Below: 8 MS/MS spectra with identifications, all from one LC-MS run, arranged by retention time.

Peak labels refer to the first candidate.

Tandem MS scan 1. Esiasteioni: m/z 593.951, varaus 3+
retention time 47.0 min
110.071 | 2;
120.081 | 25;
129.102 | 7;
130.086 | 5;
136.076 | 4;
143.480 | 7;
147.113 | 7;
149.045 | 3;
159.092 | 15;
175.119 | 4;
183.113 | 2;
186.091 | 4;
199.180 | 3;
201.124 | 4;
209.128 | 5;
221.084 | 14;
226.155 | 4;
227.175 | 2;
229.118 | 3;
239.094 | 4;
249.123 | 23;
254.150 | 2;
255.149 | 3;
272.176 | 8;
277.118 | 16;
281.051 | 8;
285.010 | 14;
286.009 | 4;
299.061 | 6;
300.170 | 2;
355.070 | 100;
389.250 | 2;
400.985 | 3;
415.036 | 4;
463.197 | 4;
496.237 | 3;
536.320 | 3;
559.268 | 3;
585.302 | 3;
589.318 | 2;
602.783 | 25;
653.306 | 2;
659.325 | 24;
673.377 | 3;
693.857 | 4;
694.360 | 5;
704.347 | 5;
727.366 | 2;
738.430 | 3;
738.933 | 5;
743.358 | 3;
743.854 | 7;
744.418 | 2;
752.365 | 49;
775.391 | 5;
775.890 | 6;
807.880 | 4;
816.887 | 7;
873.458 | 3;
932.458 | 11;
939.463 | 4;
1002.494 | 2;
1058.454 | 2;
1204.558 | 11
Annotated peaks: 147.113 y(1) +K | 389.250 y(3) +NK | 536.320 y(4) +F | 673.377 y(5) +H | 744.418 y(6) +A | 873.458 y(7) +E | 1002.494 y(8) +E | 559.268 y(9)++ +D | 1204.558 y(10) +S | 602.783 y(10)++ | 659.325 y(11)++ +L | 752.365 y(12)++ +W | 816.887 y(13)++ +E | 277.118 b(2) +FE | 463.197 b(3) +W | 129.102 y(1)-H2O | 130.086 y(1)-NH3 | 743.358 y(12)-H2O++ | 743.854 y(12)-NH3++ | 807.880 y(13)-H2O++ | 249.123 a(2) | 183.113 internal LS-H2O | 201.124 internal LS | 272.176 internal WL-CO | 300.170 internal WL | 110.071 imm H | 120.081 imm F | 159.092 imm W
Putative IDs:
#1 FEWLSDEEAHFNKK	99%

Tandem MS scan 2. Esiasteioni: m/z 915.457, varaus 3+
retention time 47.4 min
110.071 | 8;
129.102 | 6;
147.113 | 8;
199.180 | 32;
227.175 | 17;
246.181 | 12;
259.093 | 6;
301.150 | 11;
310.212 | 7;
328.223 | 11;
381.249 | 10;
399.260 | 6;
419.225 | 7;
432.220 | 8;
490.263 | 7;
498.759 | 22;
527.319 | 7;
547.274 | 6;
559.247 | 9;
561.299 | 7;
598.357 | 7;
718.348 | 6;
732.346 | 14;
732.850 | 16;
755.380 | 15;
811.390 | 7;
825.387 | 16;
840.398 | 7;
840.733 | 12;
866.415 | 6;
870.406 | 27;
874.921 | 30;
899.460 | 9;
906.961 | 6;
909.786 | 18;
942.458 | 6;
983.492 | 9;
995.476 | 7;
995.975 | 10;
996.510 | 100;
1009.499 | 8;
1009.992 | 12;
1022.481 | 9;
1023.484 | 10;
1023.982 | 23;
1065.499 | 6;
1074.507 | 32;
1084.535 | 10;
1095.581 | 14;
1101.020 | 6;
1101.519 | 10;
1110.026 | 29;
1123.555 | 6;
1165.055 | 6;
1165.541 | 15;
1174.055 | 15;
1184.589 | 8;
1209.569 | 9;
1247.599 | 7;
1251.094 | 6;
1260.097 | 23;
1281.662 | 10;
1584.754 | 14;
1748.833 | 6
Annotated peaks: 432.220 y(3) +QER | 899.460 y(8) | 996.510 y(9) +P | 498.759 y(9)++ | 1095.581 y(10) +V | 1281.662 y(11) +W | 1009.499 y(18)++ | 259.093 b(2) +EE | 732.346 b(13)++ | 825.387 b(14)++ +W | 1748.833 b(15) +V | 874.921 b(15)++ | 866.415 b(15)-NH3++ | 110.071 imm H | 732.850 b(13)++ isotope | 1009.992 y(18)++ isotope
Putative IDs:
#1 EEIQNIGKNDNAHWVPPVVGDQER	90%

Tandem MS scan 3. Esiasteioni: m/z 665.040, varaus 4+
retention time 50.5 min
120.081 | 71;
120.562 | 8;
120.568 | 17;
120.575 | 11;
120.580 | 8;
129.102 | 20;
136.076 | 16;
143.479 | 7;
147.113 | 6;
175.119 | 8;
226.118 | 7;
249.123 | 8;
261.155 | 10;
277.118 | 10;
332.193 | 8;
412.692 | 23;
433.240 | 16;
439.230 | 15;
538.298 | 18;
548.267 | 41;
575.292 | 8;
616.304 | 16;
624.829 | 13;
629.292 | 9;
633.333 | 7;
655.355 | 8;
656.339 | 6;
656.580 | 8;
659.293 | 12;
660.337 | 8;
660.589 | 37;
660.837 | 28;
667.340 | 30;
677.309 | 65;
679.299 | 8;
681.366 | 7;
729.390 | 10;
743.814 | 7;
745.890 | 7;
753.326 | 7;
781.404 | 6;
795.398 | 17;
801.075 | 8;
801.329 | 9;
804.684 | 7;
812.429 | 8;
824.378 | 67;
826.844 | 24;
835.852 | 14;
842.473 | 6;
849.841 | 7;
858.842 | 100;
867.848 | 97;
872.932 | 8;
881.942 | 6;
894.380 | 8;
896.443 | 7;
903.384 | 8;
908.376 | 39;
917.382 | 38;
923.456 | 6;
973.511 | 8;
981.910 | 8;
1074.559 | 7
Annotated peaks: 147.113 y(1) +K | 261.155 y(2) +N | 332.193 y(3) +A | 433.240 y(4) +T | 548.267 y(5) +D | 677.309 y(6) +E | 824.378 y(7) +F | 412.692 y(7)++ | 679.299 y(17)+++ | 867.848 b(14)++ | 917.382 b(15)++ +V | 129.102 y(1)-H2O | 659.293 y(6)-H2O | 743.814 b(12)-H2O++ | 801.329 b(13)-H2O++ | 858.842 b(14)-H2O++ | 908.376 b(15)-H2O++ | 981.910 b(16)-H2O++ | 249.123 internal FE-CO | 277.118 internal FE | 120.081 imm F | 136.076 imm Y
Putative IDs:
#1 EAYEEHEARM[Oxidation]LEDDVFEDTANK	90%

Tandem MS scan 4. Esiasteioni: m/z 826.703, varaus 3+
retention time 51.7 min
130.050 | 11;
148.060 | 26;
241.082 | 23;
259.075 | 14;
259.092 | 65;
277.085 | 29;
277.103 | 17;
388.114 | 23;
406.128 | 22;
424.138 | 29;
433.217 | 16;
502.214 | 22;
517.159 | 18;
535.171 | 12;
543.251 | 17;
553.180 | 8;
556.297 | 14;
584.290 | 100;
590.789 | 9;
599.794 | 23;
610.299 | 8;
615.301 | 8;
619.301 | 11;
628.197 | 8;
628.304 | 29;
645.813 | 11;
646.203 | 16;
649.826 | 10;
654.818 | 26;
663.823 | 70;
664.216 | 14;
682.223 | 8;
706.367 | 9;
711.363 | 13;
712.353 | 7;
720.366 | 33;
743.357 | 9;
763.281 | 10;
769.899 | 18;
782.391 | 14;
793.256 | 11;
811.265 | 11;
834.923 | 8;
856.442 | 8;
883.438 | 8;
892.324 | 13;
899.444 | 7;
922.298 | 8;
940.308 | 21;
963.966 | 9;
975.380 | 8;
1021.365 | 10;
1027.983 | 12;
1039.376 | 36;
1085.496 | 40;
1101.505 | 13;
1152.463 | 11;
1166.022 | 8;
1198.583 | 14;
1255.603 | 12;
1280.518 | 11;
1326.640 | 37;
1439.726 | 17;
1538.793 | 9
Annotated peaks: 148.060 y(1) +E | 277.103 y(2) +E | 424.138 y(3) +M[Oxidation] | 553.180 y(4) +E | 682.223 y(5) +E | 811.265 y(6) +E | 940.308 y(7) +E | 1039.376 y(8) +V | 1152.463 y(9) +I | 1280.518 y(11) +GA | 584.290 b(7) | 782.391 b(9) +PT | 883.438 b(10) +T | 1085.496 b(12) +SD | 543.251 b(12)++ | 1198.583 b(13) +L | 599.794 b(13)++ | 1255.603 b(14) +G | 628.304 b(14)++ | 1326.640 b(15) +A | 663.823 b(15)++ | 1439.726 b(16) +I | 720.366 b(16)++ | 1538.793 b(17) +V | 769.899 b(17)++ | 1027.983 b(21)++ | 1101.505 b(22)++ +M[Oxidation] | 1166.022 b(23)++ +E | 130.050 y(1)-H2O | 259.092 y(2)-H2O | 406.128 y(3)-H2O | 535.171 y(4)-H2O | 664.216 y(5)-H2O | 793.256 y(6)-H2O | 922.298 y(7)-H2O | 975.380 y(8)-CH4SO | 1021.365 y(8)-H2O | 433.217 b(10)-H2O++ | 590.789 b(13)-H2O++ | 619.301 b(14)-H2O++ | 654.818 b(15)-H2O++ | 711.363 b(16)-H2O++ | 556.297 a(7) | 259.075 internal EM[Oxidation]-H2O | 277.085 internal EM[Oxidation] | 502.214 internal PTTSD | 615.301 internal PTTSDL
Putative IDs:
#1 GRGAGGQPTTSDLGAIVEEEEM[Oxidation]EE	99%

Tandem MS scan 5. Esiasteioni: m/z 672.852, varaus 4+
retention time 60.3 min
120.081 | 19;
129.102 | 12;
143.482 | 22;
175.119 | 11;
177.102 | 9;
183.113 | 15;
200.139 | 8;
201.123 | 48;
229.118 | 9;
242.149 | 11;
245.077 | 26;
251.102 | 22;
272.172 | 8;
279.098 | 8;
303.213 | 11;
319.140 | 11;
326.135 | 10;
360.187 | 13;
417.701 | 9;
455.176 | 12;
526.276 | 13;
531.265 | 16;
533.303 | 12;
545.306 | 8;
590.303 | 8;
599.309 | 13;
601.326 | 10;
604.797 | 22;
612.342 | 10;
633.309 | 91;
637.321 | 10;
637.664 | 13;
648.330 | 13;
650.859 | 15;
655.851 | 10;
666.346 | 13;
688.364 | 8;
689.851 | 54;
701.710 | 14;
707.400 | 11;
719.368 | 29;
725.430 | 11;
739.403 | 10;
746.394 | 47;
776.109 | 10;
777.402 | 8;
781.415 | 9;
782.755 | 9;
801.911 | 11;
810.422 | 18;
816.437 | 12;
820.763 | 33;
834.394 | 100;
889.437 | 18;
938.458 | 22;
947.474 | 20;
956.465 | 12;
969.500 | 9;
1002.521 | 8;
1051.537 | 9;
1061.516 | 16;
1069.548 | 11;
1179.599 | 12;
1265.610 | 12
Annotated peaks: 175.119 y(1) +R | 303.213 y(2) +K | 533.303 y(4) +TE | 648.330 y(5) +D | 719.368 y(6) +A | 360.187 y(6)++ | 834.394 y(7) +D | 417.701 y(7)++ | 947.474 y(8) +I | 1061.516 y(9) +N | 531.265 y(9)++ | 604.797 y(10)++ +F | 1265.610 y(11) +G | 633.309 y(11)++ | 689.851 y(12)++ +L | 746.394 y(13)++ +L | 810.422 y(14)++ +Q | 701.710 y(18)+++ | 739.403 y(19)+++ +I | 820.763 y(21)+++ +DE | 229.118 b(2) +EV | 956.465 b(8) | 1069.548 b(9) +L | 599.309 b(10)++ +Q | 655.851 b(11)++ +L | 801.911 y(14)-NH3++ | 326.135 b(3)-H2O | 455.176 b(4)-H2O | 938.458 b(8)-H2O | 1051.537 b(9)-H2O | 526.276 b(9)-H2O++ | 1179.599 b(10)-H2O | 590.303 b(10)-H2O++ | 201.123 a(2) | 242.149 internal QL | 245.077 internal DE | 319.140 internal GFN | 120.081 imm F
Putative IDs:
#1 EVDEINKQLQLLGFNIDADTEKR	99%

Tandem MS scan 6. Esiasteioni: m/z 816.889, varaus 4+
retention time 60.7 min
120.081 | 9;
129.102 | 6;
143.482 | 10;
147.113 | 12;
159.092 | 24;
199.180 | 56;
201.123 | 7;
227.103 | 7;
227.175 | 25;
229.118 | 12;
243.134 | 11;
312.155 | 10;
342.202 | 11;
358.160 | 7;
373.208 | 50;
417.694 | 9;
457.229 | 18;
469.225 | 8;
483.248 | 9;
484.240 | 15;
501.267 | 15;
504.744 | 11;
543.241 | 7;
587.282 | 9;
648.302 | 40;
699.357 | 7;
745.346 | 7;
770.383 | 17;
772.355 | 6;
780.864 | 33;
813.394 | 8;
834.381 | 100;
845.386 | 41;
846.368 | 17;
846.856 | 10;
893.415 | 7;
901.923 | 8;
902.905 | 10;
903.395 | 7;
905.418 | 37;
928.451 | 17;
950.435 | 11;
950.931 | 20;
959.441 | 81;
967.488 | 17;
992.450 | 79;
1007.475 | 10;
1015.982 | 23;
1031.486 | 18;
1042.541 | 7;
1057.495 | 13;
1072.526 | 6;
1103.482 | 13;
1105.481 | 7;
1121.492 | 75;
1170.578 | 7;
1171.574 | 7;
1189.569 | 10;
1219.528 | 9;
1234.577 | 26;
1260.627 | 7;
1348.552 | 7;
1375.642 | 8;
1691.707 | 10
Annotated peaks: 147.113 y(1) +K | 373.208 y(3) +PE | 501.267 y(4) +Q | 648.302 y(5) +M[Oxidation] | 834.381 y(6) +W | 417.694 y(6)++ | 905.418 y(7) +A | 992.450 y(8) +S | 1121.492 y(9) +E | 1234.577 y(10) +I | 227.175 b(2) +II | 342.202 b(3) +D | 457.229 b(4) +D | 699.357 b(6) +LE | 813.394 b(7) +N | 1042.541 b(9) +KT | 1189.569 b(10) +M[Oxidation] | 1375.642 b(12) +AD | 745.346 b(13)++ +N | 780.864 b(14)++ +A | 845.386 b(15)++ +E | 901.923 b(16)++ +L | 959.441 b(17)++ +D | 1015.982 b(18)++ +I | 1072.526 b(19)++ +I | 129.102 y(1)-H2O | 484.240 y(4)-NH3 | 770.383 y(6)-CH4SO | 928.451 y(8)-CH4SO | 1057.495 y(9)-CH4SO | 1103.482 y(9)-H2O | 1170.578 y(10)-CH4SO | 1171.574 b(10)-H2O | 772.355 b(14)-NH3++ | 893.415 b(16)-NH3++ | 950.435 b(17)-H2O++ | 950.931 b(17)-NH3++ | 1007.475 b(18)-NH3++ | 199.180 a(2) | 201.123 internal ID-CO | 227.103 internal PE | 229.118 internal ID | 243.134 internal LE | 358.160 internal DLE | 159.092 imm W
Putative IDs:
#1 IIDDLENKTM[Oxidation]ADNAELDIIESAWM[Oxidation]QPEK	99%

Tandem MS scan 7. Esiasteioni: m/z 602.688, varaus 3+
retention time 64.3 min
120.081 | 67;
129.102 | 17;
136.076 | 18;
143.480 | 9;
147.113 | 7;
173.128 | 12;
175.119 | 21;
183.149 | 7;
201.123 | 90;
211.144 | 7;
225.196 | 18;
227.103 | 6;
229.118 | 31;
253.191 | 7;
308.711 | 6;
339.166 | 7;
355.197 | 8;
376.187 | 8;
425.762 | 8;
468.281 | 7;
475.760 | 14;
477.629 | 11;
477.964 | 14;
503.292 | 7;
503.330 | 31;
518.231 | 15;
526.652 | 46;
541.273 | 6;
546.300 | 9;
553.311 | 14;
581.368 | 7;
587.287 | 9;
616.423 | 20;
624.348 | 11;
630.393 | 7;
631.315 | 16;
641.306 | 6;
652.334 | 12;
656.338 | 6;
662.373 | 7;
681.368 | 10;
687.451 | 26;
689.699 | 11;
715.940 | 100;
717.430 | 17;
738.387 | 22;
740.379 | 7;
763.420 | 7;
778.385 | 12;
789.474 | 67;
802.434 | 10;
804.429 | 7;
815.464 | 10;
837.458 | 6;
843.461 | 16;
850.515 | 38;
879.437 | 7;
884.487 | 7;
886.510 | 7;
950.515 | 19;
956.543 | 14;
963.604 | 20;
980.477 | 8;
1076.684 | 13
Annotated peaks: 175.119 y(1) +R | 503.330 y(4) +SIK | 308.711 y(5)++ +L | 687.451 y(6) +A | 850.515 y(7) +Y | 425.762 y(7)++ | 963.604 y(8) +I | 1076.684 y(9) +L | 715.940 y(12)++ +PEK | 477.629 y(12)+++ | 789.474 y(13)++ +F | 526.652 y(13)+++ | 229.118 b(2) +DI | 376.187 b(3) +F | 843.461 b(7) | 956.543 b(8) +I | 201.123 a(2) | 815.464 a(7) | 227.103 internal PE | 355.197 internal PEK | 468.281 internal PEKL | 581.368 internal PEKLI | 120.081 imm F | 136.076 imm Y | 477.964 y(12)+++ isotope
Putative IDs:
#1 DIFPEKLIYALSIKR	99%

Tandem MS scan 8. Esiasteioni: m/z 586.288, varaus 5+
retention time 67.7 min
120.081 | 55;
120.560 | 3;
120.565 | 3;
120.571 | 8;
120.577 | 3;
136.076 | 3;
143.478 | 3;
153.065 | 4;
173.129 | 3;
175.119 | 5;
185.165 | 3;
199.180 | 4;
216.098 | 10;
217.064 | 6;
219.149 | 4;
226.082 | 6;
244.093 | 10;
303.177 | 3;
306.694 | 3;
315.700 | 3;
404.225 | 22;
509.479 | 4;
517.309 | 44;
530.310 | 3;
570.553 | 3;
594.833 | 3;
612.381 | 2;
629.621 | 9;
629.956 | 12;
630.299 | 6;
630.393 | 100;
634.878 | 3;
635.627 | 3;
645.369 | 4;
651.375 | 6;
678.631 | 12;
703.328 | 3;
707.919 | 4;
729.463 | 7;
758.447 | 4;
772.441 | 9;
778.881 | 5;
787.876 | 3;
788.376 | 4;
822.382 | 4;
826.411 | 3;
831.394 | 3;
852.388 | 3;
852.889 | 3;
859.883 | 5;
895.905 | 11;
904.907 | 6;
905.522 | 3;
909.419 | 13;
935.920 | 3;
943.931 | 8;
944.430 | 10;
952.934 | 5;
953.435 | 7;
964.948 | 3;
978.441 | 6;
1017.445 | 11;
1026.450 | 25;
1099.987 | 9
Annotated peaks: 175.119 y(1) +R | 303.177 y(2) +Q | 404.225 y(3) +T | 517.309 y(4) +L | 630.393 y(5) +I | 315.700 y(5)++ | 729.463 y(6) +V | 244.093 b(2) +NE | 859.883 b(16)++ | 909.419 b(17)++ +V | 952.934 b(18)++ +S | 635.627 b(18)+++ | 1026.450 b(19)++ +M[Oxidation] | 1099.987 b(20)++ +F | 612.381 y(5)-H2O | 306.694 y(5)-H2O++ | 226.082 b(2)-H2O | 943.931 b(18)-H2O++ | 1017.445 b(19)-H2O++ | 216.098 a(2) | 120.081 imm F | 944.430 b(18)-H2O++ isotope | 953.435 b(18)++ isotope
Putative IDs:
#1 NESGEDHSVDVELVHAVSM[Oxidation]FVILTQR	90%

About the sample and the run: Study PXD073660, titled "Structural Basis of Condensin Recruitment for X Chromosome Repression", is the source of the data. The sample was obtained from Caenorhabditis elegans. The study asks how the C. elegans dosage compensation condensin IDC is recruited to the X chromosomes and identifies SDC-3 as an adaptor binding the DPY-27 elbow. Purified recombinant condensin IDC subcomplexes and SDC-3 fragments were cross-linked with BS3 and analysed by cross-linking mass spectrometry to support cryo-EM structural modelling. Protease used: trypsin. Acquisition instrument: Orbitrap Ascend.